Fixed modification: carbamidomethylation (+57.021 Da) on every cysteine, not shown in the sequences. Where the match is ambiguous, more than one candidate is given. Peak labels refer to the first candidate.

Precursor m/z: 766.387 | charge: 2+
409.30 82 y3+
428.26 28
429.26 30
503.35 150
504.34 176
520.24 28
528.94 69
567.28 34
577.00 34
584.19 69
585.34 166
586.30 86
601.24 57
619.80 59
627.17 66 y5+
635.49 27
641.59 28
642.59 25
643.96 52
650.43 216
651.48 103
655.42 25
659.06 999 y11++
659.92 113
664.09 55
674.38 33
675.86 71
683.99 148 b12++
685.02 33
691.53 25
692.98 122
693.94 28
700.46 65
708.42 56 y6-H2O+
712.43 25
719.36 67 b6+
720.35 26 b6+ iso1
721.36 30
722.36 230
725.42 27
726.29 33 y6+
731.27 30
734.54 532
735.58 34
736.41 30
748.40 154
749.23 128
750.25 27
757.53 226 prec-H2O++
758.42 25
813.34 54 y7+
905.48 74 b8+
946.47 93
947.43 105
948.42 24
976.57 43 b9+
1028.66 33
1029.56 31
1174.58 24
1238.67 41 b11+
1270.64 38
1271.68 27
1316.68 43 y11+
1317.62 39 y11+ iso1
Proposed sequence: SQPRHISVAM(+15.99)DKF
Confidence: 99%
Modified residues: oxidation on M10 | Theoretical neutral mass: 1530.7613 Da | Share of listed intensity explained: 35% | Bond coverage: 8 of 12 | Protein match: Beta-1,4-galactosyltransferase 1 (B4GALT1, P15291) | Position in protein: 264-276 | Taxon: Homo sapiens | Stretches of unproven order: S1-Q2, P3-I6

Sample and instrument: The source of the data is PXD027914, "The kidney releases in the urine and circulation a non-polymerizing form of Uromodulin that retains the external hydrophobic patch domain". This one is from Homo sapiens. Conditions of this sample: method: Orbitrap Fusion Lumos, chymotrypsin digest, CID. The protease here was chymotrypsin. The peptide ions were fragmented by CID. Fragment m/z values are accurate only to about 0.5.